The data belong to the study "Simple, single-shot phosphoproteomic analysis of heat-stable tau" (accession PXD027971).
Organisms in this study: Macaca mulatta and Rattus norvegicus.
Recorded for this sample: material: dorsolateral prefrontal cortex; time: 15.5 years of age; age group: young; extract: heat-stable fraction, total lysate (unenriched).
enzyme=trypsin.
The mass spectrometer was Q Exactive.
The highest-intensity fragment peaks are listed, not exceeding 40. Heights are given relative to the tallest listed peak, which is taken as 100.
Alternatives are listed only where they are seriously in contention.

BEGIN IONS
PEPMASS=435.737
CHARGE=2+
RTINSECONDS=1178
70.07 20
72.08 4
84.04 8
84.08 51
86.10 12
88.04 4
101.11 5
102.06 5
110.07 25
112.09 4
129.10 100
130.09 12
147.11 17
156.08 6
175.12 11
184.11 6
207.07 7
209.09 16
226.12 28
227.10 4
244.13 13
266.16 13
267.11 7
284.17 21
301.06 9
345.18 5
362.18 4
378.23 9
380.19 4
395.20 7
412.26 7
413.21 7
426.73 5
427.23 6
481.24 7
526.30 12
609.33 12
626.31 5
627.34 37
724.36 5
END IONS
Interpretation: DKTLEHK
Chance of being right: 99%
Other candidates: none found
PTMs: none
Theoretical neutral mass: 869.4607 Da
Cleavages seen: 6 of 6
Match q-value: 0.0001
Measured neutral mass: 869.459 Da
Order not shown by the fragments: none
Annotated peaks: 147.11 y1, 284.17 y2, 413.21 y3, 526.30 y4, 627.34 y5, 378.23 y6²⁺, 244.13 b2, 345.18 b3, 724.36 b6, 129.10 y1-H2O, 130.09 y1-NH3, 266.16 y2-H2O, 395.20 y3-H2O, 609.33 y5-H2O, 226.12 b2-H2O, 227.10 b2-NH3, 88.04 a1, 426.73 precursor-H2O²⁺, 267.11 internal EH, 362.18 internal LEH-H2O, 380.19 internal LEH, 481.24 internal TLEH, 84.04 E-H2O immonium, 84.08 K-NH3 immonium, 86.10 L/I immonium, 101.11 K immonium, 102.06 E immonium, 110.07 H immonium